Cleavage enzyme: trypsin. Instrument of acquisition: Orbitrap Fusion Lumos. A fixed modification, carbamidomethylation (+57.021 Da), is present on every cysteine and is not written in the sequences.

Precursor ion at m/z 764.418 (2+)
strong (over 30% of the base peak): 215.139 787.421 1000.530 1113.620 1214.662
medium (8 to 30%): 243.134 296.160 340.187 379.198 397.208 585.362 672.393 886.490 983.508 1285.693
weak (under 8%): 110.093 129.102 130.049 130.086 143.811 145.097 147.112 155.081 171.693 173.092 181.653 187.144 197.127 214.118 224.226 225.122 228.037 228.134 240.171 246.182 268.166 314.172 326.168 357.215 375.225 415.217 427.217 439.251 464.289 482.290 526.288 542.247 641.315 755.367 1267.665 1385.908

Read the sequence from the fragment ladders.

The uncharged mass of the precursor at m/z 764.418 (2+) is 1526.821 Da.

Beginning at water plus a proton (19.018), read the y ions from the C-terminus:
y1 147.112: +128.094 = K
y2 246.182: +99.070 = V
y3 375.225: +129.043 = E
y5 585.362: +210.137 = a gap that may be L/I + P (this step gives no order)
y6 672.393: +87.031 = S
y7 787.421: +115.028 = D
y8 886.490: +99.069 = V
y9 1000.530: +114.040 = N
y10 1113.620: +113.090 = L/I
y11 1214.662: +101.042 = T
y12 1285.693: +71.031 = A
MH+ minus the last y ion: 242.14 = a gap that may be E + L/I, or K + N (this step gives no order)

The b-ion series, read from the N-terminus, with a start of 1.007 (one proton):
b2 243.134: +242.127 = a gap that may be E + L/I, or K + N (this step gives no order)
b3 314.172: +71.038 = A
b4 415.217: +101.045 = T

Together the steps give [gap 242.127]ATLNVDS[gap 210.137]EVK, with each open stretch written as its mass. L stands for leucine or isoleucine, which have the same mass.

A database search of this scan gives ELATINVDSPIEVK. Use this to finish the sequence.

Gap 242.127 -> EL (242.127)
Gap 210.137 -> PI (210.137)
The peptide's calculated mass is 1526.819 Da.

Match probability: 99%
Peak assignments:
- y(9), 1000.530
- y(7), 787.421
- a(2), 215.139
- y(10), 1113.620
- y(11), 1214.662
- y(6), 672.393
- y(5), 585.362
- b(4)-H2O, 397.208
- b(2), 243.134
- y(8), 886.490
- y(12), 1285.693
- internal PIE, 340.187
- y(9)-NH3, 983.508
- b(3)-H2O, 296.160
- b(3), 314.172
- y(3), 375.225
- b(4), 415.217
- y(2), 246.182
- b(2)-H2O, 225.122
- y(3)-H2O, 357.215
- internal AT-H2O, 155.081
- internal SPIE, 427.217
- internal AT, 173.092
- y(1), 147.112
- internal IN, 228.134
- internal AT-CO, 145.097
- internal NV, 214.118
- y(1)-H2O, 129.102
- y(1)-NH3, 130.086